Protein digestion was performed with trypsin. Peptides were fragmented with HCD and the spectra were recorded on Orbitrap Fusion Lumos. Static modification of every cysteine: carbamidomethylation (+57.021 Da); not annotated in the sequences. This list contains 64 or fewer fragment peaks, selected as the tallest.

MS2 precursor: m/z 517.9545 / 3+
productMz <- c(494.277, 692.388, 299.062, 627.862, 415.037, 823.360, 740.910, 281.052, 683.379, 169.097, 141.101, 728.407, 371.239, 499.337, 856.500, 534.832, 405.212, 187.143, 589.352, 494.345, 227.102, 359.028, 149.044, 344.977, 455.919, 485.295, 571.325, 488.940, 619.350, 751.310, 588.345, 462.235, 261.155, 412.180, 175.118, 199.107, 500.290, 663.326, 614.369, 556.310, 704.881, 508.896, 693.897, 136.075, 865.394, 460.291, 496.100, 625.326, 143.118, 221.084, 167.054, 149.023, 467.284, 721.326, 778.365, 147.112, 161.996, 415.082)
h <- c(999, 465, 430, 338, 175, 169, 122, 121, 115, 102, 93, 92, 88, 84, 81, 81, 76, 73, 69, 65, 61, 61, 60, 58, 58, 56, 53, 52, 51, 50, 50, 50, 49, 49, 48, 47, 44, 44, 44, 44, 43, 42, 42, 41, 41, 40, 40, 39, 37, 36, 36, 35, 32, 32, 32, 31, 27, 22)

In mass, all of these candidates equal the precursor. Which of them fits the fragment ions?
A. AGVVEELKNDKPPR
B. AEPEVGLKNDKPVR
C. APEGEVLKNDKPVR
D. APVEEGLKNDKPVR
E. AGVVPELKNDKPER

APEGEVLKNDKPVR, choice C.

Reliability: firm, 99%
Peak labels: 141.101: a(2); 169.097: b(2); 175.118: y(1); 371.239: y(3); 485.295: y(8)++; 494.277: y(13)+++; 499.337: y(4); 534.832: y(9)++; 614.369: y(5); 619.350: y(11)-NH3++; 627.862: y(11)++; 683.379: y(12)-H2O++; 692.388: y(12)++; 728.407: y(6); 740.910: y(13)++; 856.500: y(7)